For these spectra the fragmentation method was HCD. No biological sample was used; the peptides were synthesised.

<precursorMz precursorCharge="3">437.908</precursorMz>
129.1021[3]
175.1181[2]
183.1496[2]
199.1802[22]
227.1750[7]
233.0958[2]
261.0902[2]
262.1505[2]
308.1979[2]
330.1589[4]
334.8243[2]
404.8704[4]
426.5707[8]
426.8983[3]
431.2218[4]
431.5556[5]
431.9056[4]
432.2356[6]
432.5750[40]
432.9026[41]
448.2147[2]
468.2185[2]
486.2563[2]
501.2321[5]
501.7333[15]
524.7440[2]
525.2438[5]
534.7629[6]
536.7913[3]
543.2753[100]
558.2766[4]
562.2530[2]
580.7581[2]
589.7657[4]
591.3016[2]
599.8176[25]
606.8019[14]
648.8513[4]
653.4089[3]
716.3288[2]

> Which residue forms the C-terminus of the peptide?
R (arginine).

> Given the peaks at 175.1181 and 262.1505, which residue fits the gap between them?
The spacing of 87.0324 matches serine (S), whose residue mass is 87.0320.

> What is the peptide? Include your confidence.
LINRVGPNGESR
Probability: 0.99

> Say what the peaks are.
175.1181,y1
199.1802,a2
227.1750,b2
262.1505,y2
330.1589,y6^2+
431.9056,prec-H2O^3+
432.2356,prec-NH3^3+
448.2147,y4
486.2563,y9^2+
534.7629,y10-NH3^2+
543.2753,y10^2+
562.2530,y5
591.3016,y11-NH3^2+
599.8176,y11^2+
653.4089,b6
716.3288,y7

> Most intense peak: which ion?
The annotation at m/z 543.2753 is y10^2+, which stands for the last 10 residues (NRVGPNGESR), charge 2+.

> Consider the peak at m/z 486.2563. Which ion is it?
m/z 486.2563, ion y9^2+, the last 9 residues (RVGPNGESR), charge 2+.

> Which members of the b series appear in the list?
b2 and b6.

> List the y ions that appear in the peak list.
y1, y2, y4, y5, y6, y7, y9, y10 and y11.